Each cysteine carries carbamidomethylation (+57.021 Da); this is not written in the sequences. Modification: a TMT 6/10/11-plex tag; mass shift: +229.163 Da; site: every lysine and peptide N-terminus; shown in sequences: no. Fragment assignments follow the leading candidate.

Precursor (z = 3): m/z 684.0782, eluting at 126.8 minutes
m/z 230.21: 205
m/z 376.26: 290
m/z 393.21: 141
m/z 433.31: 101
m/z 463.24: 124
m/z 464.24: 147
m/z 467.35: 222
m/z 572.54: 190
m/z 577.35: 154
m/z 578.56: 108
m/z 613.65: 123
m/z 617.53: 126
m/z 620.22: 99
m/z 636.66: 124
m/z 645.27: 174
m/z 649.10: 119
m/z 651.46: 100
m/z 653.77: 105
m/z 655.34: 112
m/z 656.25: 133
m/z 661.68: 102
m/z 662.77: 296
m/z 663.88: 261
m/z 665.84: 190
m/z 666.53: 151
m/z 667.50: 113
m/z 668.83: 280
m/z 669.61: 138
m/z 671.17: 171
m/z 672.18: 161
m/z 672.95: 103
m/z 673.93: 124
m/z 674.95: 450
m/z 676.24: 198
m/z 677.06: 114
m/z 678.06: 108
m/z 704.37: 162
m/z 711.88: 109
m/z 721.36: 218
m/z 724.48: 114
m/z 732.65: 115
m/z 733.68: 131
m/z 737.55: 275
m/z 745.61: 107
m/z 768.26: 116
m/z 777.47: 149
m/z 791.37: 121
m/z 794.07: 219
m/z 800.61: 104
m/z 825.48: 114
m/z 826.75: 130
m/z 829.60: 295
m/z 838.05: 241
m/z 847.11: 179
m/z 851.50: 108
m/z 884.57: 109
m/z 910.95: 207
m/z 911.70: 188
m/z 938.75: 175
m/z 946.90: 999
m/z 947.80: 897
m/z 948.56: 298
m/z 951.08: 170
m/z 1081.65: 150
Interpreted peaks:
* 376.26 = y1
* 393.21 = b1
* 464.24 = b2
* 577.35 = b3
* 613.65 = y6++
* 724.48 = b4
* 733.68 = y2
* 737.55 = y8++
* 794.07 = y9++
* 825.48 = b5
* 838.05 = b10++
Ranking:
- YALFTYESLKK (prob. 99%)
Modifications: only the fixed ones
Elemental formula: C90[13C]12H159N16[15N]3O24
Precursor mass error: +0.4 ppm
Bond coverage: 7 of 10
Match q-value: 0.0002
From protein: Unconventional myosin-X (MYO10, Q9HD67)
Position in protein: 1668-1678
Organism: Homo sapiens
Measured neutral mass: 2049.213 Da

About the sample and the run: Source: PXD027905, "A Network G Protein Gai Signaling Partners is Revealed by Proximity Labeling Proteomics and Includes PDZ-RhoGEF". In terms of species, the sample is from Homo sapiens. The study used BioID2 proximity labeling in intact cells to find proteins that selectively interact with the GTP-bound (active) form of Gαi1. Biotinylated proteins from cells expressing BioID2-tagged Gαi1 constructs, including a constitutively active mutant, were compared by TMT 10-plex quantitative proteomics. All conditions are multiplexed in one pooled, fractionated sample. Cleaved with trypsin. Measured on Orbitrap Fusion (CID). MS2 resolution: low (0.5 m/z tolerance).